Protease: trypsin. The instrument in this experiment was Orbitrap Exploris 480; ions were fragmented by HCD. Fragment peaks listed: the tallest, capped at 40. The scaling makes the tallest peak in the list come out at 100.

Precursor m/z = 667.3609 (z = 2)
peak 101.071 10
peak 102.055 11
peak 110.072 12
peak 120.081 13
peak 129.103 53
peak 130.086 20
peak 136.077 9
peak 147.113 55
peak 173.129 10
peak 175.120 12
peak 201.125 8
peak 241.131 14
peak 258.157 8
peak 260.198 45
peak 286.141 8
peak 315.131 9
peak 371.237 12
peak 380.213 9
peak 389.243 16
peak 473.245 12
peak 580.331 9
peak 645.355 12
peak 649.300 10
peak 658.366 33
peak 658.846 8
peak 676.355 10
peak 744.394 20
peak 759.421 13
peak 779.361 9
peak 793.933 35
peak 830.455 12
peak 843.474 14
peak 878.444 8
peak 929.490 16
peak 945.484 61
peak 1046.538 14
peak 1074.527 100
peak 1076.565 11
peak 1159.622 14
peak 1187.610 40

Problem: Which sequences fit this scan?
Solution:
1. TRFPGVTADELK - firm, 99%

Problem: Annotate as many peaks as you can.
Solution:
102.06  imm(E)
120.08  imm(F)
129.10  y1-H2O+
130.09  y1-NH3+
147.11  y1+
173.13  internal VT-CO
201.13  internal VT
241.13  b2-NH3+
258.16  b2+
260.20  y2+
380.21  b7++
389.24  y3+
473.25  b9++
658.37  b6+
658.85  p-NH3++
676.36  y6+
759.42  b7+
830.46  b8+
929.49  y9+
945.48  b9+
1046.54  a10+
1074.53  b10+
1076.57  y10+
1159.62  a11+
1187.61  b11+

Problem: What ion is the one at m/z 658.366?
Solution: m/z 658.366 represents b6+, namely the first 6 residues (TRFPGV), charge 1+.